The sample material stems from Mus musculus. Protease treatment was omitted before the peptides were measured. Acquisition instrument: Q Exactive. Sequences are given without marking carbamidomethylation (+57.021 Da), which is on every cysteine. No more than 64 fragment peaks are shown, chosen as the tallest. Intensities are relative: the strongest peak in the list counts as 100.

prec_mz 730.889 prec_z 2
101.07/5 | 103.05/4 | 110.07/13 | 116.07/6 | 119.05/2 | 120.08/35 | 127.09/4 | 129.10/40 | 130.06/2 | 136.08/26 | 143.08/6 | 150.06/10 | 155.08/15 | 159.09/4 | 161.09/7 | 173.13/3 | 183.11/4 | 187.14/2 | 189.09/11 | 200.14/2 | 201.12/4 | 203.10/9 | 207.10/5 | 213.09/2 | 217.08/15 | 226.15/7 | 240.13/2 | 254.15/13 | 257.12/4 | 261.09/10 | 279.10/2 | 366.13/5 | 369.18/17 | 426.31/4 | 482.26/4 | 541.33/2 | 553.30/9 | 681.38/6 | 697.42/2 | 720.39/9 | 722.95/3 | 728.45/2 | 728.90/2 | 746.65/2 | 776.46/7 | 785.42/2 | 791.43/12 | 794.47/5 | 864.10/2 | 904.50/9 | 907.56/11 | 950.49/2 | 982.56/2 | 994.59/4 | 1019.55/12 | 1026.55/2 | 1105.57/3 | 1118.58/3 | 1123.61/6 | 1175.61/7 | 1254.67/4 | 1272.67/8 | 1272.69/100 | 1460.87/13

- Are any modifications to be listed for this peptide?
  No, none to report.

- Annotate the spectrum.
  150.06  y(1)
161.09  a(2)
189.09  b(2)
254.15  int. PGV
261.09  y(2)-H2O
279.10  y(2)
366.13  y(3)
369.18  int. PGVD
426.31  int. LAKI
482.26  int. PGVDL
553.30  int. PGVDLA
720.39  y(6)
791.43  y(7)
982.56  b(10)
1019.55  y(9)
1254.67  y(12)-H2O
1272.69  y(12)

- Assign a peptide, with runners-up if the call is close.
  1) STPGVDLAKILSEM, high, 99%

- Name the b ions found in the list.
  b2 and b10.

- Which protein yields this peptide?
  Keratin, type I cytoskeletal 19 (Krt19, P19001), residues 242 to 255.

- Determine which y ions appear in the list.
  y1, y2, y3, y6, y7, y9 and y12.

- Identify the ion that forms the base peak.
  The signal at m/z 1272.69 corresponds to y(12), namely the last 12 residues (PGVDLAKILSEM), charge 1+.